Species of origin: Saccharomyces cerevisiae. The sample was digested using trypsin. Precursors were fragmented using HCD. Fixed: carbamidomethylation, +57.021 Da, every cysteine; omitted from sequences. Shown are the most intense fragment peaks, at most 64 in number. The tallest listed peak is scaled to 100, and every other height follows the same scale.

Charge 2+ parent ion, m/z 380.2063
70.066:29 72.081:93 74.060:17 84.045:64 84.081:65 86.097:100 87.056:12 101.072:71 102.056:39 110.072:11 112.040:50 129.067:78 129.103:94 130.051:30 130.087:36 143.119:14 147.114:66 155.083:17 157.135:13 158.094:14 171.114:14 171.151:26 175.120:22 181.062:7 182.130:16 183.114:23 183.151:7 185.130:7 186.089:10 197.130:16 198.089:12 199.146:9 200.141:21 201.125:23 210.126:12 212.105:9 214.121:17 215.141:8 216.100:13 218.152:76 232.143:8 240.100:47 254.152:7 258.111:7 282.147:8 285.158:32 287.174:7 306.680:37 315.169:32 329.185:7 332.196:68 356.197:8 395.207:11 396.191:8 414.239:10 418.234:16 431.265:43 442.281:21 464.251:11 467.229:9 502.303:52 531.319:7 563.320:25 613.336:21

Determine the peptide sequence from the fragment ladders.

The precursor ion (m/z 380.2063, charge 2+) has a neutral mass of 758.398 Da.

y series, read from the C-terminus, starting from water plus a proton (19.018):
y1 147.114: +128.096 = K
y2 218.152: +71.038 = A
y3 332.196: +114.044 = N
y4 431.265: +99.069 = V
y5 502.303: +71.038 = A
Last y ion to whole peptide (MH+): 257.10 = a gap that could be A + W, or C(+57.02) + P, or E + Q

In the b series, reading runs from the N-terminus and begins at a proton (1.007):
b1 130.051: +129.044 = maybe E
b2 258.111: +128.060 = Q

Putting the steps together: [129.044 Da]QAVNAK. This is not a full sequence.

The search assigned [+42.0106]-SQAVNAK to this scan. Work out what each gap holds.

[+42.0106]-S accounts for the 129.044 gap (calc. 129.043).
Total: 758.392 Da calculated, 758.398 Da from the precursor.

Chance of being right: 0.99
Annotated peaks:
- 72.081: Imm-V
- 84.045: Imm-Q-NH3
- 84.081: Imm-K-NH3
- 87.056: Imm-N
- 101.072: Imm-Q
- 102.056: a(1)
- 129.103: y(1)-H2O
- 130.051: b(1)
- 130.087: y(1)-NH3
- 147.114: y(1)
- 200.141: y(2)-H2O
- 201.125: y(2)-NH3
- 218.152: y(2)
- 240.100: b(2)-H2O
- 258.111: b(2)
- 285.158: internal AVN
- 315.169: y(3)-NH3
- 332.196: y(3)
- 356.197: internal AVNA
- 414.239: y(4)-NH3
- 431.265: y(4)
- 502.303: y(5)
- 613.336: y(6)-NH3